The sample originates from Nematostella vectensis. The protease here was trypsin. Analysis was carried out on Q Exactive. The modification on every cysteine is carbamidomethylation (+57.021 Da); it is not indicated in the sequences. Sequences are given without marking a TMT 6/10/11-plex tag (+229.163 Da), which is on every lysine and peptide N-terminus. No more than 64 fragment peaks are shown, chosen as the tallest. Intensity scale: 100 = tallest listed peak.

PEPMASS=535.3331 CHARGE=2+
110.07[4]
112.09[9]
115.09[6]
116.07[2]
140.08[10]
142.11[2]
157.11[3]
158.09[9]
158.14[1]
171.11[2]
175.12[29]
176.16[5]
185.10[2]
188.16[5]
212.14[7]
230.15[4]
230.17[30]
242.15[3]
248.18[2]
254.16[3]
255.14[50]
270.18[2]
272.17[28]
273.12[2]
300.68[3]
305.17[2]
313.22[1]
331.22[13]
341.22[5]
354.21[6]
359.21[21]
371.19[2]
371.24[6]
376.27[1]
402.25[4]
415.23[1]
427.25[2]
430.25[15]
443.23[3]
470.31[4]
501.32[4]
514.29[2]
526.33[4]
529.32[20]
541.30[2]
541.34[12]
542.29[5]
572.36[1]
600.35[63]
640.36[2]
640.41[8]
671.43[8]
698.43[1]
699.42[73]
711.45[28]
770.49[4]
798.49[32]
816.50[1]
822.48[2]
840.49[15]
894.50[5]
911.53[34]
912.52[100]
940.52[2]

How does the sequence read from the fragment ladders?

The precursor appears at m/z 535.3331 with charge 2+; its neutral mass is 1068.652 Da.

Series: y; read from: C-terminus; start: water plus a proton (19.018):
y1 175.12: +156.10 = R
y2 272.17: +97.05 = P
y3 371.24: +99.07 = V
y4 470.31: +99.07 = V
y5 541.34: +71.03 = A
y6 640.41: +99.07 = V
y7 711.45: +71.04 = A
Last y ion to MH+: 358.21 = E with the terminal +229.16

Reading the b ions from the N-terminus, with a proton (1.007) as the start:
b1 359.21: +358.20 = E with the terminal +229.16
b2 430.25: +71.04 = A
b3 529.32: +99.07 = V
b4 600.35: +71.03 = A
b5 699.42: +99.07 = V
b6 798.49: +99.07 = V
MH+ minus water minus the last b ion: 253.16 = possibly P + R

Match = EAVAVVPR, mass (calc.) = 1068.649 Da.

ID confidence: 0.99
Matched peaks: y1 = 175.12, y2 = 272.17, y3 = 371.24, y4 = 470.31, y5 = 541.34, y6 = 640.41, y7 = 711.45, b1 = 359.21, b2 = 430.25, b3 = 529.32, b4 = 600.35, b5 = 699.42, b6 = 798.49, y1-H2O = 157.11, y1-NH3 = 158.09, y2-H2O = 254.16, y2-NH3 = 255.14, y3-NH3 = 354.21, a1 = 331.22, a2 = 402.25, a3 = 501.32, a4 = 572.36, a5 = 671.43, a6 = 770.49, parent-H2O^2+ = 526.33, int(AV) = 171.11, int(AVA) = 242.15, int(VAV) = 270.18, int(AVAV) = 341.22, immonium R-NH3 = 112.09, intact tag = 230.17